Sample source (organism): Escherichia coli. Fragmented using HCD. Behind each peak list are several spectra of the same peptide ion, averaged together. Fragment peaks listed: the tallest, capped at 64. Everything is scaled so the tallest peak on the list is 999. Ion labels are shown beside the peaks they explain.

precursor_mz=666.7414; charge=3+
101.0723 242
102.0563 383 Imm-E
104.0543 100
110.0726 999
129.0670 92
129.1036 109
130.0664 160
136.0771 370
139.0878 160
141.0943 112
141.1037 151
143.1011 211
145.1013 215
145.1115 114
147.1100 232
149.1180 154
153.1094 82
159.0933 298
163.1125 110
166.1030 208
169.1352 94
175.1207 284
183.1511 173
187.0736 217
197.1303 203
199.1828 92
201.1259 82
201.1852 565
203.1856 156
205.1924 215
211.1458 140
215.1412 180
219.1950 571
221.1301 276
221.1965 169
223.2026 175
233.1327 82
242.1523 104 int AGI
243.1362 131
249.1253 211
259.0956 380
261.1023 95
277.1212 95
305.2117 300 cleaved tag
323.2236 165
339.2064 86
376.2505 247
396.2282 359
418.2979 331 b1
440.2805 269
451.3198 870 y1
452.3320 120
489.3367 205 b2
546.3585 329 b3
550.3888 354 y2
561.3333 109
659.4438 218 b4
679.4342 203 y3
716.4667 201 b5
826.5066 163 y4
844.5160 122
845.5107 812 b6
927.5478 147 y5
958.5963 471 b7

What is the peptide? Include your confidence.
[iTRAQ8plex]-LAGIGELITFEVK[iTRAQ8plex]
Estimated probability: 99%

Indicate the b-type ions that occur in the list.
b1, b2, b3, b4, b5, b6 and b7.